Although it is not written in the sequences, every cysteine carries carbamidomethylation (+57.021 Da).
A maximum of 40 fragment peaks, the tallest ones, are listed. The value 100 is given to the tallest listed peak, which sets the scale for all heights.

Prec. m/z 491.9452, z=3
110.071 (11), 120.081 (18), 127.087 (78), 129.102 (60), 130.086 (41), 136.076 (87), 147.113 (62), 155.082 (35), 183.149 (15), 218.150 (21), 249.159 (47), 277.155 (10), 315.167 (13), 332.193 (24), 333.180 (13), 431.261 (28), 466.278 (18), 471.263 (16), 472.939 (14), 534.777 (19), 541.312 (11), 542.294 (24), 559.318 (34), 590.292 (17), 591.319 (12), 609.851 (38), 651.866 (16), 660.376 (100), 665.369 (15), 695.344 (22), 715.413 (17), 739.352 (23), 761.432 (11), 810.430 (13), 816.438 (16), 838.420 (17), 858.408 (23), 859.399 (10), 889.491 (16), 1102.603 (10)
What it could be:
1. GPTFRISGVQVNAK, confident
Mods: none; Chemical formula: C65H108N20O19; Precursor mass error: +2.6 ppm; Explained intensity: 59%; Organism: Homo sapiens; Measured neutral mass: 1472.814 Da
Peak annotations: 660.376 y12²⁺ | 127.087 a2 | 147.113 y1 | 129.102 y1-H2O | 130.086 y1-NH3 | 609.851 y11²⁺ | 155.082 b2 | 559.318 y5 | 431.261 y4 | 332.193 y3 | 542.294 y5-NH3 | 218.150 y2 | 120.081 imm F | 715.413 y7 | 651.866 y12-NH3²⁺ | 816.438 b8 | 472.939 y13³⁺ | 315.167 y3-NH3

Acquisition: The sample comes from Homo sapiens. Conditions of this sample: strain: U2OS; treatment: hydroxyurea; time: 2 h; extract: His10-SUMO-2 conjugate purification (denaturing). Peptides were generated by digestion with trypsin. Fragmented by HCD.